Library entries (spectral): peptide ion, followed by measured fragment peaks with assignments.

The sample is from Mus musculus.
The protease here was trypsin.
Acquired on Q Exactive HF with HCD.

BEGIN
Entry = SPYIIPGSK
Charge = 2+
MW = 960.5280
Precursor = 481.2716
#m/e, I(rel), Annotation
120.081, 17, 
129.102, 27, y1-18
130.087, 10, y1-17
136.076, 45, Imm-Y
143.118, 23, 
147.113, 12, y1
155.081, 9, internal PG
157.097, 40, a2
159.092, 5, 
159.113, 11, 
169.133, 6, 
171.113, 5, 
173.129, 5, 
175.119, 9, 
183.113, 5, 
185.092, 20, b2
187.144, 7, 
200.139, 5, 
201.123, 5, 
233.128, 15, internal PY-28
234.145, 6, y2
242.114, 8, internal PGS
249.160, 12, internal YI-28
258.144, 10, 
260.123, 6, 
261.124, 11, internal PY
275.171, 7, 
277.154, 8, internal YI
291.167, 7, y3
348.155, 10, b3
370.209, 10, y4-18
374.208, 5, internal PYI
388.219, 100, y4
437.756, 10, y8(2+)
483.292, 5, y5-18
501.304, 22, y5
503.285, 5, 
559.282, 6, 
614.388, 11, y6
777.449, 12, y7
END
Reliability: confident, 99%

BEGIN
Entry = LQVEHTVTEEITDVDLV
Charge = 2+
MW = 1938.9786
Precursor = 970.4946
#m/e, I(rel), Annotation
120.081, 50, 
129.103, 50, 
136.076, 43, 
175.120, 26, 
183.113, 18, internal TV-18
187.108, 38, internal DV-28
189.087, 20, internal TD-28
197.129, 21, internal IT-18
201.123, 96, internal TV
215.103, 25, internal DV
215.139, 25, internal IT
217.082, 69, internal TD
225.123, 22, b2-17
227.103, 19, 
229.118, 45, internal VE
231.170, 33, y2
242.151, 50, b2
312.156, 23, internal VTE-18
326.170, 18, 
328.186, 16, y3-18
330.130, 38, internal DVD
330.167, 21, internal VTE
360.140, 27, internal TEE
431.177, 68, internal TDVD
519.268, 18, b9(2+)
544.264, 20, 
583.787, 68, b10(2+)
607.321, 16, b5
681.851, 18, b12-18(2+)
690.850, 17, b12(2+)
708.364, 26, b6
729.363, 17, 
789.426, 28, b7-18
807.437, 60, b7
890.474, 17, b8-18
908.488, 22, b8
1037.531, 31, b9
1038.518, 23, 
1166.570, 100, b10
1279.643, 34, b11
END
Reliability: confident, 99%

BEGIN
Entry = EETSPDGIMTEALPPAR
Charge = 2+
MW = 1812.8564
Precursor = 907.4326
#m/e, I(rel), Annotation
120.081, 5, 
129.102, 8, 
136.076, 5, 
147.076, 4, 
161.093, 3, 
171.077, 10, 
175.119, 9, y1
185.092, 3, internal SP
195.076, 3, 
213.087, 15, internal PD
231.097, 8, a2
241.082, 9, b2-18
259.092, 11, b2
270.108, 13, internal PDG
300.119, 3, internal SPD
324.119, 7, 
326.174, 4, 
337.186, 4, 
342.129, 10, b3-18
343.208, 8, y3
355.198, 12, 
360.140, 3, b3
380.229, 3, 
383.195, 7, internal PDGI
393.139, 6, 
411.150, 9, 
423.235, 9, y4-17
429.160, 4, b4-18
440.261, 100, y4
514.232, 4, internal PDGIM
553.346, 8, y5
624.383, 12, y6
684.354, 4, y13(2+)
753.428, 9, y7
854.473, 16, y8
985.514, 30, y9
1141.566, 3, 
1155.623, 12, y11
1270.641, 4, y12
1367.698, 22, y13
END
Reliability: confident, 99%

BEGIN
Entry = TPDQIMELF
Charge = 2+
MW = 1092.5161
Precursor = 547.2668
#m/e, I(rel), Annotation
120.081, 100, Imm-F
129.103, 5, 
130.065, 8, 
132.102, 13, 
133.032, 4, 
133.086, 7, 
136.076, 15, 
150.058, 8, 
159.092, 14, 
166.086, 47, y1
171.113, 4, a2
173.129, 8, 
175.120, 5, 
197.129, 6, 
201.123, 9, 
213.087, 6, internal PD
215.139, 9, 
223.108, 5, 
229.118, 7, 
233.092, 4, 
233.129, 5, 
244.093, 4, internal DQ
261.090, 6, internal ME
261.124, 5, 
269.161, 7, 
272.176, 6, 
279.170, 6, y2
297.154, 7, 
315.165, 4, 
332.160, 6, 
341.146, 17, internal PDQ
373.186, 4, 
442.192, 10, b4
454.230, 7, internal PDQI
516.289, 6, 
527.280, 4, a5
537.264, 5, b5-18
555.278, 12, b5
686.319, 4, b6
815.364, 6, b7
END
Reliability: confident, 98%